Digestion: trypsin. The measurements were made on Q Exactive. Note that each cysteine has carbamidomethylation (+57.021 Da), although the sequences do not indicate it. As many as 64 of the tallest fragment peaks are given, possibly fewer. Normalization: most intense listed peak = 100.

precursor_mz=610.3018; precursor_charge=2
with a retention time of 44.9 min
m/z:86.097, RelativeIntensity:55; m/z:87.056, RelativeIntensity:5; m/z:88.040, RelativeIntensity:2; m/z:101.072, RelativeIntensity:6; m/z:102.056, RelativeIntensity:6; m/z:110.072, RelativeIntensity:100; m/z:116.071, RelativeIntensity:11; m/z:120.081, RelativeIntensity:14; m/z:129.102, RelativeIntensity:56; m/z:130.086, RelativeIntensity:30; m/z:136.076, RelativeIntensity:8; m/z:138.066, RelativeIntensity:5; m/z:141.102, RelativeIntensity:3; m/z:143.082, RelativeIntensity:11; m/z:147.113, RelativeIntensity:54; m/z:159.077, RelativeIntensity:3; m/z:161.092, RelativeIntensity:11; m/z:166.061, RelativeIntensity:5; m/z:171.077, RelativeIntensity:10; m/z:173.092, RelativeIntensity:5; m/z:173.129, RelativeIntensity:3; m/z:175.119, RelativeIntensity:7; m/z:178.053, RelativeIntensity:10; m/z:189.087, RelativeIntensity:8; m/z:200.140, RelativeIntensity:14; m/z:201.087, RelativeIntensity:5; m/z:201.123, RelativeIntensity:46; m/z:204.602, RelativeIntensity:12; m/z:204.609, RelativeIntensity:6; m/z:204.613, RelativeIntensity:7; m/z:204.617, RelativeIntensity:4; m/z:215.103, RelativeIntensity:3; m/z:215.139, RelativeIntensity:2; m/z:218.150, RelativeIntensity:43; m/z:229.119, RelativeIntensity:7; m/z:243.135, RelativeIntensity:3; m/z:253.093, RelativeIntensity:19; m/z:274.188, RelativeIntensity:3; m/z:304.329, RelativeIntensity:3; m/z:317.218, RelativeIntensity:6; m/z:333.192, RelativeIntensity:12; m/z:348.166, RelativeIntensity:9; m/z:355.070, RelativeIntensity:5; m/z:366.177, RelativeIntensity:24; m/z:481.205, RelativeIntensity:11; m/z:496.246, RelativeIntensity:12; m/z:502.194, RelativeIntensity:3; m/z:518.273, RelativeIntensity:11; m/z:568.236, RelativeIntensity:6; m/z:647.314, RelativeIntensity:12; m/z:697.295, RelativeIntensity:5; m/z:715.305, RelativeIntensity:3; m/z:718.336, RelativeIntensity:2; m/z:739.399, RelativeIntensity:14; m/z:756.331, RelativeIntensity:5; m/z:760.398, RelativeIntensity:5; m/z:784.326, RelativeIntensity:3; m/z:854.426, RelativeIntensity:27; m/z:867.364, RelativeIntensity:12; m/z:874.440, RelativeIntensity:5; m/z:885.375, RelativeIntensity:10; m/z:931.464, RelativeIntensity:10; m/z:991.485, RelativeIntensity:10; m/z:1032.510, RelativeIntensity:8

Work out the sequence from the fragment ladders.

The 2+ precursor ion, m/z 610.3018, has neutral mass 1218.589 Da.

The y ions, taken from the C-terminus, build up from water plus a proton (19.018):
y1 147.113: +128.095 = K
y2 218.150: +71.037 = A
y3 317.218: +99.068 = V
y ion 739.399: +422.181 = an open gap
y ion 854.426: +115.027 = D
y ion 991.485: +137.059 = H
MH+ minus the last y ion: 228.11 = perhaps D + L/I, or E + V, or M + P (order unknown)

Take a proton (1.007) as the start and read the b series from the N-terminus:
b2 229.119: +228.112 = perhaps D + L/I, or E + V, or M + P (order unknown)
b3 366.177: +137.058 = H
b4 481.205: +115.028 = D
b5 568.236: +87.031 = S
b6 715.305: +147.069 = F

b 715.305 plus y 317.218 differs from the neutral mass plus two protons by 188.08 = perhaps G + M, or S + T (order unknown)

The steps fix [gap 228.112]HDSF[gap 188.08]VAK, where a mass stands for residues that they leave open.

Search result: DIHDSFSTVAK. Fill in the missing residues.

228.112: DI, 228.111 by calculation
188.08: ST, 188.080 by calculation
Total: 1218.588 Da calculated, 1218.589 Da from the precursor.

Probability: 0.99
Annotation: immonium H at 110.072 | y1-H2O at 129.102 | immonium L/I at 86.097 | y1 at 147.113 | a2 at 201.123 | y2 at 218.150 | y1-NH3 at 130.086 | y8 at 854.426 | b3 at 366.177 | HD internal at 253.093 | y7 at 739.399 | immonium F at 120.081 | y2-H2O at 200.140 | y9++ at 496.246 | ST-CO internal at 161.092 | b4 at 481.205 | b8-H2O at 885.375 | y9 at 991.485 | ST-H2O internal at 171.077 | b3-H2O at 348.166 | ST internal at 189.087 | b2 at 229.119 | b5 at 568.236 | y3 at 317.218 | b6-H2O at 697.295 | b7-H2O at 784.326 | b6 at 715.305 | a1 at 88.040